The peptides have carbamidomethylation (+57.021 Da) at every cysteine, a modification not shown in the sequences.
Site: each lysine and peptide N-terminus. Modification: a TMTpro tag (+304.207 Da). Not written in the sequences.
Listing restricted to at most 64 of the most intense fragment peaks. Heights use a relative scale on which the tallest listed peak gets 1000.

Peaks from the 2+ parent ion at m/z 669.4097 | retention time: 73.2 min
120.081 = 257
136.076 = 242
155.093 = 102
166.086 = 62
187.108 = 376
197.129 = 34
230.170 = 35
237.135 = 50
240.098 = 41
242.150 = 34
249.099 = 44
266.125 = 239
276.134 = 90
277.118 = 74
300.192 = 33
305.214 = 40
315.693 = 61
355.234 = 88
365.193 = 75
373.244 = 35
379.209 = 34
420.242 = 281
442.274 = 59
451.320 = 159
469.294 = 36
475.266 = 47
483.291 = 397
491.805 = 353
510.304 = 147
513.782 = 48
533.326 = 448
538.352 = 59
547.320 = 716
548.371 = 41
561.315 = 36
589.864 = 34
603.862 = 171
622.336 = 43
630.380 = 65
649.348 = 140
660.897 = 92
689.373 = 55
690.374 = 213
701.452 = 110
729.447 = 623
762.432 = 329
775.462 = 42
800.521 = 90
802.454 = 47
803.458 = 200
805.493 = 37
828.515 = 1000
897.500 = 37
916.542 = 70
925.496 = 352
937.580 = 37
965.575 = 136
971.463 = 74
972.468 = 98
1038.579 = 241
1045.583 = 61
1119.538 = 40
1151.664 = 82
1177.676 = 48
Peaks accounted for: [(828.515, "b5"), (547.320, "b7^2+"), (729.447, "b4"), (533.326, "b2"), (483.291, "b6^2+"), (420.242, "b1"), (266.125, "internal-HQ"), (603.862, "b8^2+"), (510.304, "y4"), (965.575, "b6"), (701.452, "a4"), (660.897, "precursor-17^2+"), (800.521, "a5"), (355.234, "y3-18"), (365.193, "internal-VHQ"), (630.380, "b3"), (237.135, "internal-VH"), (305.214, "whole tag"), (937.580, "a6"), (805.493, "y7"), (561.315, "internal-PVVHQ"), (373.244, "y3"), (242.150, "internal-QL"), (197.129, "internal-PV"), (379.209, "internal-HQL")]
Possible identities:
* DIPVVHQLL [99%]
Modified residues: only the fixed ones; Calculated mass: 1336.8039 Da; Precursor mass error: +0.7 ppm; Intensity explained: 53%; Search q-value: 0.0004; Protein match: Glycylpeptide N-tetradecanoyltransferase 1 (Nmt1, O70310); Position in protein: 345-353; Protein's organism: Mus musculus; Precursor neutral mass: 1336.805 Da

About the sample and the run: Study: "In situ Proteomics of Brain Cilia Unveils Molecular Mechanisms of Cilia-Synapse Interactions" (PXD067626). Organism of origin: Mus musculus. Recorded for this sample: extract: streptavidin-enriched biotinylated proteins; fraction: fraction 5. The sample was digested using trypsin. Fragmentation = HCD.